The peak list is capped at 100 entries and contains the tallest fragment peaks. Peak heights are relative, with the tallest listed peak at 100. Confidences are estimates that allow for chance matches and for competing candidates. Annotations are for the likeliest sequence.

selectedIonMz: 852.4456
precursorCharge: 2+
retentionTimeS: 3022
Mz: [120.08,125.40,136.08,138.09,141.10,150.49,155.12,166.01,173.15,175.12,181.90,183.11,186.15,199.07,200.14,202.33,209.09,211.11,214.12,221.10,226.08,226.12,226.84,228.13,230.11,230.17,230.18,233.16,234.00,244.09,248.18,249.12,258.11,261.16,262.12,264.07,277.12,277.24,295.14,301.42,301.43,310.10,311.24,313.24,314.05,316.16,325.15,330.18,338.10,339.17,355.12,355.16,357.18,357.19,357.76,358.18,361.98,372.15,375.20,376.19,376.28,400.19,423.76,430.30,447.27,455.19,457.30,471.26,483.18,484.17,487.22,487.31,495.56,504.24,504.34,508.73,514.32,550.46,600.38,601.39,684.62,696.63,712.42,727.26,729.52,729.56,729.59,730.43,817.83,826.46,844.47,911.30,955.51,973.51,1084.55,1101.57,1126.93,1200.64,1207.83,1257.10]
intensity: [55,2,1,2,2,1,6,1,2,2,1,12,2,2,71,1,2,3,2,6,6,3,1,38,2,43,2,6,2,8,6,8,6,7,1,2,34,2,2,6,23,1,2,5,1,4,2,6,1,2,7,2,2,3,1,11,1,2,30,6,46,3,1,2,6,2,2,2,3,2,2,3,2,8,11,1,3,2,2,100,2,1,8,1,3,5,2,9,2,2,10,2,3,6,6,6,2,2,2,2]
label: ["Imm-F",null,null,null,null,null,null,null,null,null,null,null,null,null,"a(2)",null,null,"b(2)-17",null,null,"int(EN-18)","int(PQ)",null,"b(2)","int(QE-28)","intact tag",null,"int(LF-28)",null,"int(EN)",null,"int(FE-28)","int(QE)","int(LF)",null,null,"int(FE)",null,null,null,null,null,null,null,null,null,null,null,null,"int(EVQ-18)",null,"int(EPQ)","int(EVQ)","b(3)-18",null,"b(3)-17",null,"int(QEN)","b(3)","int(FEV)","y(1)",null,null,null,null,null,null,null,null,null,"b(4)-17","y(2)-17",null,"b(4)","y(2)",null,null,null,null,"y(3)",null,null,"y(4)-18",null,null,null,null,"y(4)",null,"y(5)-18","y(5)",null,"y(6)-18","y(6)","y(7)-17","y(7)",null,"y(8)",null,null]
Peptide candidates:
1. NLFEVQENEPQK[+229.1629] (99%)
Calculated monoisotopic mass: 1702.8729 Da | Mass error: +2.2 ppm | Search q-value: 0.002 | Protein's organism: Mus musculus

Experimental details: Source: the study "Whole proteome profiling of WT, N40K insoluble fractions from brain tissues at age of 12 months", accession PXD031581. Sample organism: Mus musculus. Recorded for this sample: run type: fraction series; material: hippocampus; time: 12 months of age; extract: RIPA-insoluble fraction (8 M urea, 2% SDS); tmt mix: wild type and N40K transgenic; fraction: 25. The proteins had been digested by trypsin. Recorded with HCD fragmentation (instrument: Q Exactive HF).